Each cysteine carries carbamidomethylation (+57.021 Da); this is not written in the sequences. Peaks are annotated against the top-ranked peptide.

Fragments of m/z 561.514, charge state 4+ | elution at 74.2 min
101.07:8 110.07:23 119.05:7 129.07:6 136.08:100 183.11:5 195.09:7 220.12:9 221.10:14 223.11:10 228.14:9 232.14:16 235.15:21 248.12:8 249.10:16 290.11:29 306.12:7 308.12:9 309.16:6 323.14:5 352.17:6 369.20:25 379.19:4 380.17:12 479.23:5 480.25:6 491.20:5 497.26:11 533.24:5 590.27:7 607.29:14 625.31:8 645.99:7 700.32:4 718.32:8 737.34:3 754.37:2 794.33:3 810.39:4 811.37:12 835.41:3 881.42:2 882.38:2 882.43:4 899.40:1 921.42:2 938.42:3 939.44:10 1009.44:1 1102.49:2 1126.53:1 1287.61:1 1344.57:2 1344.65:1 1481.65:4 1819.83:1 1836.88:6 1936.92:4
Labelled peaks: 232.14 (y2 +GR); 369.20 (y3 +H); 497.26 (y4 +Q); 625.31 (y5 +Q); 754.37 (y6 +Q[Deamidated]); 811.37 (y7 +G); 882.43 (y8 +A); 939.44 (y9 +G); 1102.49 (y10 +Y); 1287.61 (y12 +GQ); 1481.65 (y14 +HG); 1836.88 (y17 +QVQ); 645.99 (y18+++ +V); 308.12 (b3 +GSY); 352.17 (y3-NH3); 737.34 (y6-NH3); 1819.83 (y17-NH3); 290.11 (b3-H2O); 881.42 (b8-H2O); 1344.57 (b13-NH3); 129.07 (GA internal); 195.09 (HG internal); 228.14 (VQ internal); 380.17 (QHGG internal); 101.07 (immonium Q); 110.07 (immonium H); 136.08 (immonium Y)
Likeliest peptide: GSYVQVQHGGQYGAGQ[Deamidated]QQHGR
Reliability: 75%
Alternative assignments: GSYVQVQHGGQYGAGQQ[Deamidated]QHGR (confidence 20%)
The site of the modification is ambiguous.

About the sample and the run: Conditions of this sample: organism: Hordeum vulgare; material: seed embryo; extract: phosphopeptide enrichment (HAMMOC). Proteolytic enzyme: trypsin. The peptides were measured on TripleTOF 5600.